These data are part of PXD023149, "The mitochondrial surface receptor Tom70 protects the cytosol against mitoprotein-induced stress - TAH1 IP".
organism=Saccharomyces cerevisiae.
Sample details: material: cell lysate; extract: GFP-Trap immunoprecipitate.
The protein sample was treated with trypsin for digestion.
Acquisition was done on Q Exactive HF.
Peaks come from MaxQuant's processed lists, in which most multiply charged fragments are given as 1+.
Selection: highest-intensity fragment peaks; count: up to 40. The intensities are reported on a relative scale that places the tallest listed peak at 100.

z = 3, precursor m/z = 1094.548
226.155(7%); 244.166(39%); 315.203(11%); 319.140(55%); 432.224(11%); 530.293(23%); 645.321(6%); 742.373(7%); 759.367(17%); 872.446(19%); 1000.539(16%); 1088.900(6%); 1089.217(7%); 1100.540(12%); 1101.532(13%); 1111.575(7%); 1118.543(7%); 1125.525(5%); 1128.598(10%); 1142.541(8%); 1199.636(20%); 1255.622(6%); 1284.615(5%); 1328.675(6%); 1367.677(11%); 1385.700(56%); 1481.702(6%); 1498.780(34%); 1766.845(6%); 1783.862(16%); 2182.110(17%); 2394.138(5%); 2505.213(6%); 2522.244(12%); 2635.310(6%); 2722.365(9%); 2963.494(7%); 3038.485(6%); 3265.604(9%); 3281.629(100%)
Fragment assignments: 226.16 [y2-H2O]; 244.17 [y2]; 315.20 [y3]; 319.14 [b3]; 432.22 [b4]; 530.29 [y5]; 645.32 [y6]; 759.37 [y7]; 872.45 [y8]; 1000.54 [y9]; 1100.54 [b10]; 1111.58 [y10-NH3]; 1128.60 [y10]; 1199.64 [y11]; 1284.62 [b12]; 1328.68 [y12]; 1367.68 [y13-H2O]; 1385.70 [y13]; 1481.70 [b14-H2O]; 1498.78 [y14]; 1766.85 [b17-NH3]; 1783.86 [b17]; 2182.11 [y21]; 2394.14 [y23]; 2505.21 [y24-NH3]; 2522.24 [y24]; 2635.31 [y25]; 2722.37 [y26]; 2963.49 [y28]; 3038.49 [b29]; 3281.63 [precursor]
Peptide: NGFIQSLKDD[-18.0106]PSQSANVLGEAQKLNDSQAPK (prob. 0.25); alternatively NGFIQSLKD[-18.0106]DPSQSANVLGEAQKLNDSQAPK (prob. 0.25); alternatively NGFIQSLKDDPS[-18.0106]QSANVLGEAQKLNDSQAPK (prob. 0.20); alternatively NGFIQSLKDDPSQS[-18.0106]ANVLGEAQKLNDSQAPK (prob. 0.15)
Same sequence; the site is what is uncertain.
Source protein: Immunoglobulin G-binding protein A (spa, P38507)
Protein positions: 62-92
Organism: Staphylococcus aureus
Measured neutral mass: 3280.622 Da